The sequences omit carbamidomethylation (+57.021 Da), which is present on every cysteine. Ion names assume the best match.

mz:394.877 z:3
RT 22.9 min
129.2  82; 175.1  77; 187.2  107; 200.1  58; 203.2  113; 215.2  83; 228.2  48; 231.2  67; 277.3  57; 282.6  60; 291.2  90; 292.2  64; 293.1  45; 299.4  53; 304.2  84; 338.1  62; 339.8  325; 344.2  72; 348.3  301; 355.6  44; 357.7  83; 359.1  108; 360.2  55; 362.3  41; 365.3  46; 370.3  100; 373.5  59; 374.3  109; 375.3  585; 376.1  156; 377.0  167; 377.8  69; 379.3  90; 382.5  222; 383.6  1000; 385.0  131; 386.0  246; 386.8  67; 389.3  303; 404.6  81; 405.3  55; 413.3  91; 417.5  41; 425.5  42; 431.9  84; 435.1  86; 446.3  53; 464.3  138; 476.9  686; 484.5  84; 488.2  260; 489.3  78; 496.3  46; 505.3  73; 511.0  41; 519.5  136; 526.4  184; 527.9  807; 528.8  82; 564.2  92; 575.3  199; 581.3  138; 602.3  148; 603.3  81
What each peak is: 175.1 y1 +R, 304.2 y2 +E, 375.3 y3 +A, 488.2 y4 +L, 602.3 y5 +N, 370.3 y6^2 +H, 435.1 y7^2 +E, 527.9 y8^2 +W, 581.3 b4, 291.2 b4^2, 348.3 b5^2 +N, 389.3 prec-H2O^3, 376.1 y3+i, 489.3 y4+i
Candidate peptides: {"KWEHNLAER": "99%"}
Mods: none
Theoretical neutral mass: 1181.5942 Da
Cleavages seen: 8 of 8
Precursor neutral mass: 1181.609 Da

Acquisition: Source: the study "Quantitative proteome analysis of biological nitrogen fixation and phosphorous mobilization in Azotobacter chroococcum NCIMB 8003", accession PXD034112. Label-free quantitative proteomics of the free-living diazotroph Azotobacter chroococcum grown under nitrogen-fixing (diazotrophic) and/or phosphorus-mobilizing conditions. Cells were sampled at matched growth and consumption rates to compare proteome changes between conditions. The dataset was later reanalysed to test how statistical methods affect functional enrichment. The sample: organism: Azotobacter chroococcum; strain: NCIMB 8003; material: cells. Digestion enzyme: trypsin. Spectra were recorded on Orbitrap Fusion using CID fragmentation. Fragments were measured at unit resolution, so match them within 0.5 m/z.